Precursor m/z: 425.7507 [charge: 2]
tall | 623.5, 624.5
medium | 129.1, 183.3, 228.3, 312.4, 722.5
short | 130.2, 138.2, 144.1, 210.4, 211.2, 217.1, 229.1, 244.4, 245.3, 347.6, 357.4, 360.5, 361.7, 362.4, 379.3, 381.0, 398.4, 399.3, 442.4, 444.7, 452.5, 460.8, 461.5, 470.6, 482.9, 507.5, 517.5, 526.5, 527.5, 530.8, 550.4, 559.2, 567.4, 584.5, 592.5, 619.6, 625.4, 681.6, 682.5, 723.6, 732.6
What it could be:
* KVPFFGR | 99%
Modified residues: none; Chemical formula: C42H63N11O8; Theoretical neutral mass: 849.4861 Da; Error: +0.9 ppm; Backbone bonds with an ion: 4 of 6; Protein: Prokineticin 2 (PROK2, A0A4X1VA03); Location: 88-94; Stretches of unproven order: F5-R7
Peaks accounted for:
379.3: y_3
526.5: y_4
623.5: y_5
312.4: y_5++
722.5: y_6
361.7: y_6++
228.3: b_2
210.4: b_2-H2O
624.5: y_5 M+1
723.6: y_6 M+1

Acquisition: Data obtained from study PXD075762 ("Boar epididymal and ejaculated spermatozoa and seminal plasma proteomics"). Taxon: Sus scrofa domesticus. Recorded for this sample: strain: Pietrain; material: epididymal spermatozoa; health: mature fertile; fraction: gel band 18; extract: SDS extraction, SDS-PAGE in-gel tryptic digest. Protein cleavage by trypsin. Spectra from LTQ Orbitrap Velos, fragmentation method CID. Fragment tolerance: 0.5 m/z.